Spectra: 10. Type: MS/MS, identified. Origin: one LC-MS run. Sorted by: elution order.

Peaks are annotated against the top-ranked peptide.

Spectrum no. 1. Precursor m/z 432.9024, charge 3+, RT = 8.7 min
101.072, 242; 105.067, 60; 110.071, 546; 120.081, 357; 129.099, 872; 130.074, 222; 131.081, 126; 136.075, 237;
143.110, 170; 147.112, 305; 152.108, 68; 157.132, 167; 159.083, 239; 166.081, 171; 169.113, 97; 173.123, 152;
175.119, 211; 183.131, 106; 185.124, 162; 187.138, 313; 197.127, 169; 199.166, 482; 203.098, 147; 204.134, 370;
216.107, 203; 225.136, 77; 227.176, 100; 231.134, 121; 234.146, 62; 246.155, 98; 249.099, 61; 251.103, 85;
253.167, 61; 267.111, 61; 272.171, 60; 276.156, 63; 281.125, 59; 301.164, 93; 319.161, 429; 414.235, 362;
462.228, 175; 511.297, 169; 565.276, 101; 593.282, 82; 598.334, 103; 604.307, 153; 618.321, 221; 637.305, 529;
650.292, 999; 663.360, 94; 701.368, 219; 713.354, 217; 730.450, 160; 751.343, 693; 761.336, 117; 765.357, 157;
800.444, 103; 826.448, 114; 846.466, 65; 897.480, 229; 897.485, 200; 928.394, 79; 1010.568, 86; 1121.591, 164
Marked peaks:
y1 +K 147.112
y2 +S 234.146
y5 +HLN 598.334
y6 +D 713.354
y7 +I 826.448
y8 +A 897.480
y9 +I 1010.568
y10-17 1121.591
a2 131.081
Q immonium 101.072
H immonium 110.071
Plausible peptides:
1. ASQIAIDHLNSK, probability 0.90
PTMs: none; Precursor mass error: +1.5 ppm

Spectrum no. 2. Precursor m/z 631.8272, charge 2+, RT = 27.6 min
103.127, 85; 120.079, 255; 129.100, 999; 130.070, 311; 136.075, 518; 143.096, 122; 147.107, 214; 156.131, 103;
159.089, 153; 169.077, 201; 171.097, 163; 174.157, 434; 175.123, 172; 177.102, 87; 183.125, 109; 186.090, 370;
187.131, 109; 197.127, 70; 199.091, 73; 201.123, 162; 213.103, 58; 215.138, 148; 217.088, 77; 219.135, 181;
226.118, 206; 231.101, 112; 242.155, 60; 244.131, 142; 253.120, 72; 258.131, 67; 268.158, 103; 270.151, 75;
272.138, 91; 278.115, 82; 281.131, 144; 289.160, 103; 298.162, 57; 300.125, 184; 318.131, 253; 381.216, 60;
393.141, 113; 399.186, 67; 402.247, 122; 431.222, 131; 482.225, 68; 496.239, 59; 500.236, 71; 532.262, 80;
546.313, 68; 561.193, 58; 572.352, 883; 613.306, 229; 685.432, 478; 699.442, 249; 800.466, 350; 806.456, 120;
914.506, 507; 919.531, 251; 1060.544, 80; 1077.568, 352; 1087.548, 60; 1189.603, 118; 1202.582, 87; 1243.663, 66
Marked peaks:
y2 +NR 289.160
y3 +I 402.247
y5 +GL 572.352
y6 +I 685.432
y7 +D 800.466
y8 +N 914.506
y9 +Y 1077.568
b2 +AN 186.090
y2-17 272.138
y9-17 1060.544
b5-17 561.193
internal YND 393.141
Y immonium 136.075
Plausible peptides:
1. ANYNDIGLINR, probability 0.99
PTMs: none; Precursor mass error: -1.3 ppm

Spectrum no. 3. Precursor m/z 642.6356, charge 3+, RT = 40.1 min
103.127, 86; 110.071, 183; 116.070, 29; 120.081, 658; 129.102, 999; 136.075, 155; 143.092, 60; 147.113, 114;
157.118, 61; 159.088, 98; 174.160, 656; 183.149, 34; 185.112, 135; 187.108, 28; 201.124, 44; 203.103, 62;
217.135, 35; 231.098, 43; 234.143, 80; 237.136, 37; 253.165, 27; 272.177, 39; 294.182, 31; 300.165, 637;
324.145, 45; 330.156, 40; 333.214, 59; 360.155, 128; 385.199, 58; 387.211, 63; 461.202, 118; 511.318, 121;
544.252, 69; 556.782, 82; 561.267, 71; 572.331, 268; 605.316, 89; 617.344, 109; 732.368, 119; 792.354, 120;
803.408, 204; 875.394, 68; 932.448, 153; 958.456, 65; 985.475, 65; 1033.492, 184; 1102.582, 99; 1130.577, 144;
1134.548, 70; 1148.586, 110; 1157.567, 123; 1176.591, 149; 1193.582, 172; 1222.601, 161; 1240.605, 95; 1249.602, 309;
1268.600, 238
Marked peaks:
y1 +K 147.113
y2 +S 234.143
y3 +V 333.214
y5 +FH 617.344
y6 +D 732.368
y7 +A 803.408
y8 +E 932.448
y9 +T 1033.492
y10 +T 1134.548
b4 461.202
b7 +PSF 792.354
y1-18 129.102
y5-18(2+) 300.165
b8-18 875.394
internal PFD 360.155
H immonium 110.071
F immonium 120.081
Plausible peptides:
1. TPFDPSFTTEADFHVSK, probability 0.99
PTMs: none; Precursor mass error: +0.3 ppm

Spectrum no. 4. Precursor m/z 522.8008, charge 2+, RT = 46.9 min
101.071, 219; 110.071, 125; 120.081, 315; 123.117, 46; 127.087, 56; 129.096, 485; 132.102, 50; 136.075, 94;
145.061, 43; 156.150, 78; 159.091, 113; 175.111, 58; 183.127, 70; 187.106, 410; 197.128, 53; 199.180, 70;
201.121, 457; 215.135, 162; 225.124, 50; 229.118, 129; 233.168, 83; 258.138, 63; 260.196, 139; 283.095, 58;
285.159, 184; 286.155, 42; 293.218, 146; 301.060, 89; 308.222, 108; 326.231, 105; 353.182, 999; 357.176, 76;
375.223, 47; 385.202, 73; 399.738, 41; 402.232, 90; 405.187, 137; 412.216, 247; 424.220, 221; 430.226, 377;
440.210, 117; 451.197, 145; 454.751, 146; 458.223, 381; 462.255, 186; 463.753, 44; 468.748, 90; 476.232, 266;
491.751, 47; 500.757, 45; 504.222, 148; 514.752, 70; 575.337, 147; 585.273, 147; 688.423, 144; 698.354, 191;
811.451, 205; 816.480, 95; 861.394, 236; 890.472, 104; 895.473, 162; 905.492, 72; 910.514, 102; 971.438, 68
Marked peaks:
y2 +LK 260.196
y3 +D 375.223
y4 +S 462.255
y5 +I 575.337
y6 +I 688.423
y7 +Q 816.480
b2 +DL 229.118
b3 +Q 357.176
y7-18(2+) 399.738
a2 201.121
Q immonium 101.071
Plausible peptides:
1. DLQIISDLK, probability 0.90
PTMs: none; Precursor mass error: +0.7 ppm

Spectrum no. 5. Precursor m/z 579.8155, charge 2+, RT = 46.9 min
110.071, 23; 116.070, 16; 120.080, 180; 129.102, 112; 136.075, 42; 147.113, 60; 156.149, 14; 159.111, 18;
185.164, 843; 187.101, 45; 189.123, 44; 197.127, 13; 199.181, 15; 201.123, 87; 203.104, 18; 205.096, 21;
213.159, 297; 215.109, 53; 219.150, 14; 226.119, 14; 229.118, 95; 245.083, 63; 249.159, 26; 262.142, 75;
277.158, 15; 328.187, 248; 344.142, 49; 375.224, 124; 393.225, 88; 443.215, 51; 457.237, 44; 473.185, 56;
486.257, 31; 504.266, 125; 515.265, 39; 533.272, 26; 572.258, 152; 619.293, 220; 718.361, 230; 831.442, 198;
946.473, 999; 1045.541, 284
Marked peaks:
y1 +K 147.113
y2 +D 262.142
y3 +L 375.224
y4 +E 504.266
y5 +D 619.293
y6 +V 718.361
y7 +L 831.442
y8 +D 946.473
y9 +V 1045.541
b2 +IV 213.159
b3 +D 328.187
y1-18 129.102
y4-18 486.257
a2 185.164
internal DL-28 201.123
internal DL 229.118
internal VDE 344.142
internal DLVD 443.215
internal DELD 473.185
Plausible peptides:
1. IVDLVDELDK, probability 0.99
PTMs: none; Precursor mass error: -1.3 ppm

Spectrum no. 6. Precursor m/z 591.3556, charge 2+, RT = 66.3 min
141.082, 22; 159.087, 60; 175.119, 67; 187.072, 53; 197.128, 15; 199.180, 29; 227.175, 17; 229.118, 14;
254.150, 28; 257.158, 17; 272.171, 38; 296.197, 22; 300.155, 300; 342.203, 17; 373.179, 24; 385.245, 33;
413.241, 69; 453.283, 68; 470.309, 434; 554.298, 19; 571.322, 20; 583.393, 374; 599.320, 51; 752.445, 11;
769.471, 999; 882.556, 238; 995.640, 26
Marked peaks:
y1 +R 175.119
y4 +PVV 470.309
y5 +I 583.393
y6 +W 769.471
y7 +L 882.556
y8 +L 995.640
b2 +AD 187.072
b3 +L 300.155
b4 +L 413.241
b5 +W 599.320
y2-17 257.158
y4-17 453.283
y6-17 752.445
a4 385.245
a5 571.322
internal PV 197.128
internal LL-28 199.180
internal LL 227.175
internal DL 229.118
internal PVV 296.197
internal DLL 342.203
Plausible peptides:
1. ADLLWIPVVR, probability 0.99
PTMs: none; Precursor mass error: -0.2 ppm

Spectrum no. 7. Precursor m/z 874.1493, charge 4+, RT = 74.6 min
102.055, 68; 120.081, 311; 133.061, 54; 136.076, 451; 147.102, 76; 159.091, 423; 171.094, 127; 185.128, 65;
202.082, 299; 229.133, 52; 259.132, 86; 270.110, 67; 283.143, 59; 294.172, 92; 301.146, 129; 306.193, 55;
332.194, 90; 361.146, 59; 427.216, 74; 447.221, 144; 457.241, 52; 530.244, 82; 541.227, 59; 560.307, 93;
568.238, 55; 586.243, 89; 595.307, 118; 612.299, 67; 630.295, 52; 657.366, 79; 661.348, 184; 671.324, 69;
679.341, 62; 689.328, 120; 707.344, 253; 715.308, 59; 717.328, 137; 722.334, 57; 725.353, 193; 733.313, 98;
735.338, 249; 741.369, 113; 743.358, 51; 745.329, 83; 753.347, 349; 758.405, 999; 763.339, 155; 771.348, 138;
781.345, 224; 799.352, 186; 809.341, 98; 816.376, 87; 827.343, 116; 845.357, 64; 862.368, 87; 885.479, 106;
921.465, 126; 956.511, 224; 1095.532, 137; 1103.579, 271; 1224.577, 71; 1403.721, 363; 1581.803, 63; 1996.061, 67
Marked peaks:
y3 +NAK 332.194
y4 +D 447.221
y5 +L 560.307
y6 +T 661.348
y7 +P 758.405
y8 +Y 921.465
y10 +SS 1095.532
y11 +E 1224.577
y13(2+) +NF 743.358
b7 722.334
y7-17 741.369
internal PTLD 427.216
internal PTLDNA 612.299
E immonium 102.055
F immonium 120.081
Y immonium 136.076
W immonium 159.091
Plausible peptides:
1. GSTDITFWVGETGWPTDGTNFESSYPTLDNAK, probability 0.90
PTMs: none; Precursor mass error: +1.3 ppm

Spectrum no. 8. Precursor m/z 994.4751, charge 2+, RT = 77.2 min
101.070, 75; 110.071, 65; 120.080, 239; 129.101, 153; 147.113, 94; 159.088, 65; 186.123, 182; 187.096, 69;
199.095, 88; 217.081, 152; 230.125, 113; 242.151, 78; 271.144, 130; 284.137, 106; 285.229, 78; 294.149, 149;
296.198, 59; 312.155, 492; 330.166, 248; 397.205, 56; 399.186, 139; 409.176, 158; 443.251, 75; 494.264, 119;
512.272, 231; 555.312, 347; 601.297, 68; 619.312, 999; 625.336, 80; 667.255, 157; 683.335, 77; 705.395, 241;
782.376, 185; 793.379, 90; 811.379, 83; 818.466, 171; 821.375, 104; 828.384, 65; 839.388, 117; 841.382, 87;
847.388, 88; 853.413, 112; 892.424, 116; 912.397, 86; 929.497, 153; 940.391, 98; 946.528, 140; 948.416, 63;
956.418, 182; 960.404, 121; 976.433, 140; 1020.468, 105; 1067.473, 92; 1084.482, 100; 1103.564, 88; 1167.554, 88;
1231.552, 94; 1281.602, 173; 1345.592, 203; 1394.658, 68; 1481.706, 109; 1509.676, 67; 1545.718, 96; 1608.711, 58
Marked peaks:
y1 +K 147.113
y2 +M(+15.99) 294.149
y3 +D 409.176
y5 +PL 619.312
y6 +Y 782.376
y7 +A 853.413
y8 +C 956.418
y9 +Q 1084.482
y10 +F 1231.552
y11 +N 1345.592
y13 +SI 1545.718
b2 +DT 217.081
b3 +I 330.166
b4 +L 443.251
y1-18 129.101
y5-64 555.312
y5-18 601.297
y8-64 892.424
y10-64 1167.554
y11-64 1281.602
y13-64 1481.706
b3-18 312.155
b5-18 512.272
Q immonium 101.070
F immonium 120.080
Plausible peptides:
1. DTILSINFQCAYPLDM(+15.99)K, probability 0.99
PTMs: oxidation on M16; Precursor mass error: -3.7 ppm

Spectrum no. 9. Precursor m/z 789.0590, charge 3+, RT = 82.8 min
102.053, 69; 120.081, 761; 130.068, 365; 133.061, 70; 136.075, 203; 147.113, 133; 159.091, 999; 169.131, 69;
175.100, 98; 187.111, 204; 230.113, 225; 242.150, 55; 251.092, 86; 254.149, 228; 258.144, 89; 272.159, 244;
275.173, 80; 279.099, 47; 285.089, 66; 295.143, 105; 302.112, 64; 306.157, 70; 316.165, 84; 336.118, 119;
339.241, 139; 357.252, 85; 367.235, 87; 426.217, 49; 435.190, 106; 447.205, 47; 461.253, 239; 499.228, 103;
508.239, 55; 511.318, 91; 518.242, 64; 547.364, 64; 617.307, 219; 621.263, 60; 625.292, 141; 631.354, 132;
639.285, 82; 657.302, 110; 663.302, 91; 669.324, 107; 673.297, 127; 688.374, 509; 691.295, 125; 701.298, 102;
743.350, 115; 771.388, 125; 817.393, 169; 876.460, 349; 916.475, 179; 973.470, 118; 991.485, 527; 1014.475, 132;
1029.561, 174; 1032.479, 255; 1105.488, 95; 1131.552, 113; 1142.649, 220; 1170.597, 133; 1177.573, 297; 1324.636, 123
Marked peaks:
y1 +K 147.113
y2 +Q 275.173
y3 +W 461.253
y5 +GL 631.354
y6 +G 688.374
y8 +ST 876.460
y9 +D 991.485
y10 +W 1177.573
y11 +F 1324.636
b3 +LGT 272.159
y2-17 258.144
y9-18 973.470
b3-18 254.149
b4-18 367.235
b11-18 1170.597
internal WD 302.112
internal PSQW 499.228
internal PSQWSA 657.302
F immonium 120.081
W immonium 159.091
Plausible peptides:
1. LGTIPSQWSAFWDSTGGLWQK, probability 0.99
PTMs: none; Precursor mass error: +0.5 ppm

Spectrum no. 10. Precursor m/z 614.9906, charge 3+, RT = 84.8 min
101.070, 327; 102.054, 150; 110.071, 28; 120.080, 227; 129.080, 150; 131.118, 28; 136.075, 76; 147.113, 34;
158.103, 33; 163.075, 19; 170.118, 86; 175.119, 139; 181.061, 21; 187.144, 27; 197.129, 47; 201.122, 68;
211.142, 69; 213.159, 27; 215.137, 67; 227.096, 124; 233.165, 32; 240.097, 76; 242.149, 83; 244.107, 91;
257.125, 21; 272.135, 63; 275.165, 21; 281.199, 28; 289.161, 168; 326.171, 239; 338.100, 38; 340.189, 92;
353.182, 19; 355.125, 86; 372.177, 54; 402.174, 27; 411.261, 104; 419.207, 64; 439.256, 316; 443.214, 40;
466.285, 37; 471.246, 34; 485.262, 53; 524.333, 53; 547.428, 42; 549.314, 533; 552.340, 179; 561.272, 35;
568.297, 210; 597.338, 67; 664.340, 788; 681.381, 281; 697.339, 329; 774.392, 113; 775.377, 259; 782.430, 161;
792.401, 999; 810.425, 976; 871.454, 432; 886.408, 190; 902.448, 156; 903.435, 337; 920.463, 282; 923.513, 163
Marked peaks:
y1 +R 175.119
y2 +N 289.161
y4 +LF 549.314
y4(2+) 275.165
y5 +D 664.340
y6 +Q 792.401
y7 +Q 920.463
b2 +IP 211.142
b3 +E 340.189
b4 +V 439.256
b5 +L 552.340
b6 +E 681.381
b7 +E 810.425
b8 +L 923.513
y2-17 272.135
y3-17 419.207
y6-18 774.392
y6-17 775.377
y7-18 902.448
y7-17 903.435
a4 411.261
a7 782.430
internal VL 213.159
internal LQ 242.149
internal QQ 257.125
internal PEV 326.171
internal LEE 372.177
internal EVLE 471.246
internal LEEL 485.262
internal PEVLE 568.297
internal PEVLEE 697.339
Q immonium 101.070
E immonium 102.054
F immonium 120.080
Plausible peptides:
1. IPEVLEELQQDLFNR, probability 0.99
PTMs: none; Precursor mass error: -1.3 ppm

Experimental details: Peptides were generated by digestion with trypsin.